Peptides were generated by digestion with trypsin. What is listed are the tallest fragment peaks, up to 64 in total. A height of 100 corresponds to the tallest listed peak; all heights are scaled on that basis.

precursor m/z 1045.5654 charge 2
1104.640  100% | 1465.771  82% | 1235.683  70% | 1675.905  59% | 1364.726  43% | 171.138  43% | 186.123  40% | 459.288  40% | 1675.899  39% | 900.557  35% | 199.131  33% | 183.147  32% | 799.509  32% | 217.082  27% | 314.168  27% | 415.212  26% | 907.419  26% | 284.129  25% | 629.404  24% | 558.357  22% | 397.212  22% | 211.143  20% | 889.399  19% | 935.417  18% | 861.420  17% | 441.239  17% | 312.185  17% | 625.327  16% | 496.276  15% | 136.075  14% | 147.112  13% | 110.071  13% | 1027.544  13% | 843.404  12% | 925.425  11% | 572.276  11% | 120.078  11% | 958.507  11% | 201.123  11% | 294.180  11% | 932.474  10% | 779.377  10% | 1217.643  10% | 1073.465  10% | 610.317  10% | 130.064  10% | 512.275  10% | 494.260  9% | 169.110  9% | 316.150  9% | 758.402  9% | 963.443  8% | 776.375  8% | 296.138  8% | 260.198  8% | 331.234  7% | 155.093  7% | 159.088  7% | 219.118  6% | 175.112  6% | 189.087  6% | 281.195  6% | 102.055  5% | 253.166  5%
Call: VVDTPITEMGFTGLAVGAALK
Estimated confidence: confident, 99%
Mods: none
Theoretical neutral mass: 2089.1129 Da
Intensity explained: 54%
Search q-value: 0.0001
Matched peaks:
y1 147.112
y2 260.198
y3 331.234
y5 459.288
y6 558.357
y7 629.404
y9 799.509
y10 900.557
y12 1104.640
y13 1235.683
y14 1364.726
y15 1465.771
y17 1675.905
b3 314.168
b4 415.212
b5 512.275
b4-H2O 397.212
b5-H2O 494.260
internal-DT-CO 189.087
internal-PI 211.143
internal-DT 217.082
internal-VDT 316.150
internal-PITEM 572.276
Imm-E 102.055